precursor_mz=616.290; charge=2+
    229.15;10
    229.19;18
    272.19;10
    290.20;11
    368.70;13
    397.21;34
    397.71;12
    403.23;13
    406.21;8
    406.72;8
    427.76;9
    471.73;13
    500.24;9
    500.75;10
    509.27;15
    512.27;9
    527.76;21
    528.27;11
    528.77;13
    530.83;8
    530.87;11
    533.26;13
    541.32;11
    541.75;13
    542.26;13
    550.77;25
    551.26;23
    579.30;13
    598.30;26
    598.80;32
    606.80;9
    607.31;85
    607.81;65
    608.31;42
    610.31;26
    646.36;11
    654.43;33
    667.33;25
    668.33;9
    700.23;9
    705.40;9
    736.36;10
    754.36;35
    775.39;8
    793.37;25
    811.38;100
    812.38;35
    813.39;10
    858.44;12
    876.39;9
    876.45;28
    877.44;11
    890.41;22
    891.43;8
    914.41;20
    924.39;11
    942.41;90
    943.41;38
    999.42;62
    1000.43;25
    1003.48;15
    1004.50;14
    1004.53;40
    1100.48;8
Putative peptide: HSLGGGTGSGMGTL
ID confidence: firm
Next best: nothing close
Chemical formula: C49H82N16O19S; Bond coverage: 8 of 13; Observed mass: 1230.565 Da; Order not shown by the fragments: H1-G6
Explained peaks:
* 272.19 = y3-H2O+
* 290.20 = y3+
* 403.23 = y4-H2O+
* 509.27 = b6+
* 607.31 = precursor-H2O++
* 610.31 = b7+
* 667.33 = b8+
* 668.33 = b8+ isotope
* 736.36 = b9-H2O+
* 754.36 = b9+
* 793.37 = b10-H2O+
* 811.38 = b10+
* 812.38 = b10+ isotope
* 876.39 = y11-H2O+
* 914.41 = a11+
* 924.39 = b11-H2O+
* 942.41 = b11+
* 943.41 = b11+ isotope
* 999.42 = b12+
* 1000.43 = b12+ isotope
* 1100.48 = b13+

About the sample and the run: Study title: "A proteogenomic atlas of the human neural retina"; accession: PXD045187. The biological source of the sample is Homo sapiens. Sample details: material: neural retina; clinical group: healthy (no visual impairment). Proteins were proteolysed with chymotrypsin. The instrument in this experiment was timsTOF Pro 2. Low-resolution MS/MS; allow 0.5 m/z on fragment masses.